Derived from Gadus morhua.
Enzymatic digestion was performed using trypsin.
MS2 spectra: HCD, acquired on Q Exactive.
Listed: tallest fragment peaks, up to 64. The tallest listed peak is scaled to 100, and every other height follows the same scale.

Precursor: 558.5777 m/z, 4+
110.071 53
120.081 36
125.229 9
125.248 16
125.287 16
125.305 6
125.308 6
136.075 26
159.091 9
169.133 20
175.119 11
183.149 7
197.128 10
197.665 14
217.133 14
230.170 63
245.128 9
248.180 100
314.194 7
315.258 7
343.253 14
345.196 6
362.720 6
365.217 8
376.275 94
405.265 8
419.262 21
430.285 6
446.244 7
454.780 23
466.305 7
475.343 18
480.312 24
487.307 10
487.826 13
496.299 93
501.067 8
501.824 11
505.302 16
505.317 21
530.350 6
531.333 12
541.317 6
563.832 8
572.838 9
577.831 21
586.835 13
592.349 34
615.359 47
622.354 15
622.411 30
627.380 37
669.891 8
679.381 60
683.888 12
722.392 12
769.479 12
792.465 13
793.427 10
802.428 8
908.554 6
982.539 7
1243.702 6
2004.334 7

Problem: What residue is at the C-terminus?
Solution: Lysine [K].

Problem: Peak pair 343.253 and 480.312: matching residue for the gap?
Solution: The residue mass of histidine (H) is 137.059, which matches the gap of 137.059.

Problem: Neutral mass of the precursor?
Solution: Take the m/z, subtract 1.00728, multiply what remains by 4, and you get 2230.282 Da.

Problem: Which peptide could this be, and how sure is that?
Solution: (+229.16)-IHFPLATYAPVISSEK(+229.16)
Posterior probability: 0.99

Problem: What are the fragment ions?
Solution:
376.28 → y1
496.30 → b7-18^2
230.17 → tag ion
679.38 → y4
110.07 → immonium H
627.38 → b3
120.08 → immonium F
592.35 → y3
136.08 → immonium Y
480.31 → b2
454.78 → b6^2
419.26 → b5^2
505.32 → y2
577.83 → b8-18^2
169.13 → internal-PV-28
505.30 → b7^2
622.35 → b9^2
343.25 → b1
217.13 → internal-FP-28
586.84 → b8^2
792.47 → y5
487.31 → y2-18
197.13 → internal-PV
245.13 → internal-FP
315.26 → a1
314.19 → b3^2
1243.70 → b9
362.72 → b4^2
908.55 → b6

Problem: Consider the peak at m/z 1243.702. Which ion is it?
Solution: Assignment for m/z 1243.702: b9, i.e. the first 9 residues (IHFPLATYA), charge 1+.

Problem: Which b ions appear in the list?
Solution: b1, b2, b3, b4, b5, b6, b7, b8 and b9.